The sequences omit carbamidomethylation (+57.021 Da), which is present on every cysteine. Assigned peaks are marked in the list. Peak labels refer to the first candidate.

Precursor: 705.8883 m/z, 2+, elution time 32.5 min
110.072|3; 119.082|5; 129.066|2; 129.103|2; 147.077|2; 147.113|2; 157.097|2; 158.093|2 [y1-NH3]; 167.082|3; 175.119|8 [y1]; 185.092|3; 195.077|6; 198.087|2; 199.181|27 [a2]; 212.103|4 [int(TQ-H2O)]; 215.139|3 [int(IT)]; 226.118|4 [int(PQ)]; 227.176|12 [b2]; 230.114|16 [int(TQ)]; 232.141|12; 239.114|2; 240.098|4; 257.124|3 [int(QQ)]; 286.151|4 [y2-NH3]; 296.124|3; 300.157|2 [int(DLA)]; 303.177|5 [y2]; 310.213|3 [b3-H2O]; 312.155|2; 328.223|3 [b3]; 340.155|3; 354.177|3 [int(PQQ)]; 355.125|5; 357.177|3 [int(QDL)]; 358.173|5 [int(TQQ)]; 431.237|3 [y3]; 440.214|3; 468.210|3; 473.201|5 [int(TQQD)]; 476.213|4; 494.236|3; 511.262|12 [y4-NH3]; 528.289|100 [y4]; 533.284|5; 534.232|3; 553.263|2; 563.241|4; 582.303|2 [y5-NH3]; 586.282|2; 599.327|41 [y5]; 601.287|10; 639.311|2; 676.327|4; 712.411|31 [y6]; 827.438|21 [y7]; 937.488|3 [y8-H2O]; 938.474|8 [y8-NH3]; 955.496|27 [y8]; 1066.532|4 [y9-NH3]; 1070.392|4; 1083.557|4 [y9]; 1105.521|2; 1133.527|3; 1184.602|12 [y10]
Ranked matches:
1) LITQQDLAPQQR, probability 99%
Mods: none; Intensity explained: 76%; From protein: Tumor necrosis factor receptor superfamily member 10B (TNFRSF10B, O14763); Position in protein: 55-66

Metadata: Sample origin: Homo sapiens. Fragmentation was done with HCD.